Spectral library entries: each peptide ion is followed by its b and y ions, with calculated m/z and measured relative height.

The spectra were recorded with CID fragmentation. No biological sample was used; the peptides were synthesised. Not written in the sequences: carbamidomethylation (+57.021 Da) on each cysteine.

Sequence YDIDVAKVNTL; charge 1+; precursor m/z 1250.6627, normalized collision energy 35
```text
#1 507.209;4 = b4
#2 574.356;14 = y5
#3 606.277;10 = b5
#4 645.393;24 = y6
#5 677.314;17 = b6
#6 744.461;16 = y7
#7 805.409;15 = b7
#8 859.488;5 = y8
#9 904.477;100 = b8
#10 972.572;35 = y9
#11 1018.520;39 = b9
#12 1119.568;31 = b10
```

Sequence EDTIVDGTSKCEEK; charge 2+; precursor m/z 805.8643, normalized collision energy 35
```text
#1 276.155;6 = y2
#2 346.124;7 = b3
#3 405.198;1 = y3
#4 441.205;23 = y7(2+)
#5 459.209;9 = b4
#6 469.716;5 = y8(2+)
#7 527.229;3 = y9(2+)
#8 558.277;6 = b5
#9 565.229;15 = y4
#10 576.764;14 = y10(2+)
#11 633.306;13 = y11(2+)
#12 673.304;12 = b6
#13 683.830;80 = y12(2+)
#14 693.324;7 = y5
#15 730.325;2 = b7
#16 732.812;4 = b13(2+)
#17 741.343;11 = y13(2+)
#18 780.356;17 = y6
#19 831.373;2 = b8
#20 881.403;6 = y7
#21 918.405;2 = b9
#22 938.425;100 = y8
#23 1046.500;1 = b10
#24 1053.452;78 = y9
#25 1152.520;51 = y10
#26 1206.531;2 = b11
#27 1265.604;4 = y11
#28 1335.573;18 = b12
#29 1464.616;9 = b13
```

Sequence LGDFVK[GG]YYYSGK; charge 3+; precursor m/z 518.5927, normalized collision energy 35
```text
#1 171.113;5 = b2
#2 204.134;4 = y2
#3 227.618;3 = y4(2+)
#4 286.140;10 = b3
#5 291.166;16 = y3
#6 309.150;10 = y5(2+)
#7 387.711;22 = b6(2+)
#8 390.682;18 = y6(2+)
#9 433.208;16 = b4
#10 454.230;100 = y4
#11 469.243;15 = b7(2+)
#12 511.751;68 = y7(2+)
#13 532.277;56 = b5
#14 550.774;10 = b8(2+)
#15 561.285;26 = y8(2+)
#16 617.293;73 = y5
#17 632.306;6 = b9(2+)
#18 634.819;21 = y9(2+)
#19 675.822;17 = b10(2+)
#20 692.333;33 = y10(2+)
#21 704.333;3 = b11(2+)
#22 720.843;59 = y11(2+)
#23 774.414;18 = b6
#24 780.356;85 = y6
#25 937.478;8 = b7
#26 1022.494;2 = y7
#27 1100.541;1 = b8
```

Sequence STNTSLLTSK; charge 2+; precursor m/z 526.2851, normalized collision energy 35
```text
#1 189.087;24 = b2
#2 234.145;11 = y2
#3 303.130;4 = b3
#4 335.193;31 = y3
#5 404.178;24 = b4
#6 432.245;18 = y8(2+)
#7 448.277;20 = y4
#8 482.769;11 = y9(2+)
#9 491.210;4 = b5
#10 561.361;22 = y5
#11 604.294;4 = b6
#12 648.393;64 = y6
#13 717.378;4 = b7
#14 749.440;42 = y7
#15 818.425;7 = b8
#16 863.483;100 = y8
#17 905.457;4 = b9
```

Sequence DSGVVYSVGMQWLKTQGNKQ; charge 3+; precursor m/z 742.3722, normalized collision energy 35
```text
#1 260.088;2 = b3
#2 359.156;8 = b4
#3 458.225;6 = b5
#4 458.764;2 = y8(2+)
#5 615.833;2 = y10(2+)
#6 621.288;4 = b6
#7 675.342;2 = y6
#8 681.353;2 = y11(2+)
#9 708.320;2 = b7
#10 709.864;15 = y12(2+)
#11 759.398;6 = y13(2+)
#12 803.437;15 = y7
#13 807.388;2 = b8
#14 826.411;3 = b15(2+)
#15 884.446;60 = y15(2+)
#16 918.951;1 = b17(2+)
#17 933.980;100 = y16(2+)
#18 975.973;2 = b18(2+)
#19 983.514;6 = y17(2+)
#20 1012.025;14 = y18(2+)
#21 1040.020;9 = b19(2+)
```

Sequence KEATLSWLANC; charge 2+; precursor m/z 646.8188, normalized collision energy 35
```text
#1 258.145;5 = b2
#2 293.091;53 = y2
#3 329.182;5 = b3
#4 364.129;40 = y3
#5 430.230;9 = b4
#6 465.258;2 = b8(2+)
#7 477.213;55 = y4
#8 500.777;3 = b9(2+)
#9 543.314;70 = b5
#10 557.798;5 = b10(2+)
#11 630.346;41 = b6
#12 663.292;30 = y5
#13 750.324;62 = y6
#14 816.425;80 = b7
#15 863.408;13 = y7
#16 929.509;100 = b8
#17 964.456;10 = y8
#18 1000.546;96 = b9
#19 1035.493;4 = y9
#20 1114.589;53 = b10
```

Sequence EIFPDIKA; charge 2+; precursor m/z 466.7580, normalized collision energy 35
```text
#1 218.150;50 = y2
#2 243.134;7 = b2
#3 272.160;15 = y5(2+)
#4 331.234;11 = y3
#5 345.695;33 = y6(2+)
#6 390.202;4 = b3
#7 402.237;2 = y7(2+)
#8 422.234;3 = b7(2+)
#9 446.261;8 = y4
#10 543.314;100 = y5
#11 602.282;6 = b5
#12 690.382;24 = y6
#13 715.366;2 = b6
```

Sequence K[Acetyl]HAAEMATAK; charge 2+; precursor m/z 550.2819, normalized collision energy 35
```text
#1 218.150;6 = y2
#2 308.172;74 = b2
#3 319.198;7 = y3
#4 325.663;1 = y6(2+)
#5 355.668;1 = b6(2+)
#6 361.181;6 = y7(2+)
#7 379.209;19 = b3
#8 390.235;6 = y4
#9 391.187;4 = b7(2+)
#10 396.700;2 = y8(2+)
#11 441.711;5 = b8(2+)
#12 450.246;16 = b4
#13 465.229;25 = y9(2+)
#14 477.229;3 = b9(2+)
#15 521.275;15 = y5
#16 579.289;9 = b5
#17 650.318;11 = y6
#18 710.329;7 = b6
#19 721.355;33 = y7
#20 781.366;15 = b7
#21 792.392;100 = y8
#22 882.414;12 = b8
#23 929.451;8 = y9
#24 953.451;18 = b9
```

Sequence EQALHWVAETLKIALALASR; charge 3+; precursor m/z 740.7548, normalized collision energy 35
```text
#1 258.108;12 = b2
#2 259.158;5 = y5(2+)
#3 262.151;8 = y2
#4 290.148;3 = b5(2+)
#5 315.700;5 = y6(2+)
#6 329.146;9 = b3
#7 333.188;12 = y3
#8 383.188;5 = b6(2+)
#9 407.761;6 = y8(2+)
#10 432.722;3 = b7(2+)
#11 442.230;8 = b4
#12 446.272;30 = y4
#13 468.240;9 = b8(2+)
#14 471.808;27 = y9(2+)
#15 517.309;50 = y5
#16 528.350;9 = y10(2+)
#17 532.762;17 = b9(2+)
#18 578.874;35 = y11(2+)
#19 579.289;39 = b5
#20 583.285;26 = b10(2+)
#21 630.393;80 = y6
#22 639.828;23 = b11(2+)
#23 643.396;17 = y12(2+)
#24 678.914;26 = y13(2+)
#25 701.430;86 = y7
#26 703.875;27 = b12(2+)
#27 728.448;48 = y14(2+)
#28 760.417;12 = b13(2+)
#29 765.368;14 = b6
#30 795.936;21 = b14(2+)
#31 814.515;100 = y8
#32 821.488;86 = y15(2+)
#33 852.478;26 = b15(2+)
#34 864.436;18 = b7
#35 887.996;17 = b16(2+)
#36 890.017;91 = y16(2+)
#37 935.473;9 = b8
#38 942.609;26 = y9
#39 946.559;20 = y17(2+)
#40 980.057;9 = b18(2+)
#41 982.078;44 = y18(2+)
#42 1023.573;17 = b19(2+)
#43 1046.107;8 = y19(2+)
#44 1055.693;6 = y10
#45 1064.516;20 = b9
#46 1156.741;8 = y11
#47 1165.564;14 = b10
#48 1278.648;12 = b11
#49 1285.784;5 = y12
#50 1356.821;3 = y13
#51 1406.743;3 = b12
```

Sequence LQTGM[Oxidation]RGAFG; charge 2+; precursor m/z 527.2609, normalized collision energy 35
```text
#1 223.108;19 = y2
#2 242.150;35 = b2
#3 343.198;10 = b3
#4 351.166;2 = y4
#5 380.692;1 = b7(2+)
#6 400.219;1 = b4
#7 406.690;11 = y8(2+)
#8 416.211;7 = b8(2+)
#9 470.719;12 = y9(2+)
#10 489.745;46 = b9(2+)
#11 507.267;4 = y5
#12 547.254;1 = b5
#13 654.303;3 = y6
#14 703.356;3 = b6
#15 711.324;26 = y7
#16 760.377;4 = b7
#17 812.372;100 = y8
#18 831.414;33 = b8
#19 940.431;1 = y9
```

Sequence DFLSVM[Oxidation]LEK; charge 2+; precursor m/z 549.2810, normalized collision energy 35
```text
#1 263.103;57 = b2
#2 276.155;4 = y2
#3 376.187;31 = b3
#4 389.239;6 = y3
#5 418.233;17 = y7(2+)
#6 463.219;13 = b4
#7 491.768;3 = y8(2+)
#8 536.275;14 = y4
#9 635.343;22 = y5
#10 709.323;4 = b6
#11 722.375;100 = y6
#12 822.407;5 = b7
#13 835.459;90 = y7
#14 951.449;13 = b8
```

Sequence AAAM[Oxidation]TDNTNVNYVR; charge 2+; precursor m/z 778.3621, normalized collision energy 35
```text
#1 274.187;20 = y2
#2 361.154;11 = b4
#3 437.251;31 = y3
#4 462.202;5 = b5
#5 551.294;100 = y4
#6 577.229;12 = b6
#7 598.289;1 = y10(2+)
#8 650.362;28 = y5
#9 671.806;25 = y11(2+)
#10 691.272;10 = b7
#11 707.325;46 = y12(2+)
#12 742.844;6 = y13(2+)
#13 764.405;37 = y6
#14 792.319;6 = b8
#15 865.453;28 = y7
#16 906.362;7 = b9
#17 979.496;32 = y8
#18 1005.431;37 = b10
#19 1094.522;30 = y9
#20 1119.474;13 = b11
#21 1195.570;42 = y10
#22 1282.537;15 = b12
#23 1342.606;2 = y11
#24 1381.605;10 = b13
```

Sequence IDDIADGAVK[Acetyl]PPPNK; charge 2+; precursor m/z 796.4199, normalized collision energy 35
```text
#1 344.145;3 = b3
#2 358.208;3 = y3
#3 455.261;6 = y4
#4 457.229;2 = b4
#5 528.266;3 = b5
#6 552.314;100 = y5
#7 624.851;1 = y12(2+)
#8 643.293;6 = b6
#9 682.364;2 = y13(2+)
#10 700.315;1 = b7
#11 722.420;44 = y6
#12 723.367;6 = b14(2+)
#13 771.352;9 = b8
#14 821.488;15 = y7
#15 870.420;24 = b9
#16 892.525;3 = y8
#17 949.547;12 = y9
#18 1040.526;72 = b10
#19 1064.573;12 = y10
#20 1135.611;12 = y11
#21 1137.579;3 = b11
#22 1445.727;1 = b14
```

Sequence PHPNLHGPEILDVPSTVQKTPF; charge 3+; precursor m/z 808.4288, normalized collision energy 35
```text
#1 235.119;2 = b2
#2 263.139;16 = y2
#3 364.187;3 = y3
#4 425.720;2 = b8(2+)
#5 490.241;1 = b9(2+)
#6 492.282;5 = y4
#7 502.774;11 = y9(2+)
#8 546.783;5 = b10(2+)
#9 552.308;7 = y10(2+)
#10 559.299;10 = b5
#11 603.325;13 = b11(2+)
#12 609.822;2 = y11(2+)
#13 620.340;4 = y5
#14 660.838;40 = b12(2+)
#15 666.364;3 = y12(2+)
#16 696.358;13 = b6
#17 710.373;97 = b13(2+)
#18 719.409;7 = y6
#19 722.906;7 = y13(2+)
#20 753.379;68 = b7
#21 758.899;11 = b14(2+)
#22 787.427;23 = y14(2+)
#23 820.456;3 = y7
#24 835.954;5 = y15(2+)
#25 850.432;3 = b8
#26 852.939;4 = b16(2+)
#27 864.464;5 = y16(2+)
#28 902.473;13 = b17(2+)
#29 907.488;8 = y8
#30 932.994;3 = y17(2+)
#31 966.502;18 = b18(2+)
#32 979.474;5 = b9
#33 989.536;3 = y18(2+)
#34 1004.541;43 = y9
#35 1030.550;22 = b19(2+)
#36 1046.557;3 = y19(2+)
#37 1081.074;100 = b20(2+)
#38 1092.558;2 = b10
#39 1095.084;47 = y20(2+)
#40 1103.609;6 = y10
#41 1163.613;7 = y21(2+)
#42 1205.643;1 = b11
#43 1218.636;4 = y11
#44 1320.670;4 = b12
#45 1419.738;8 = b13
```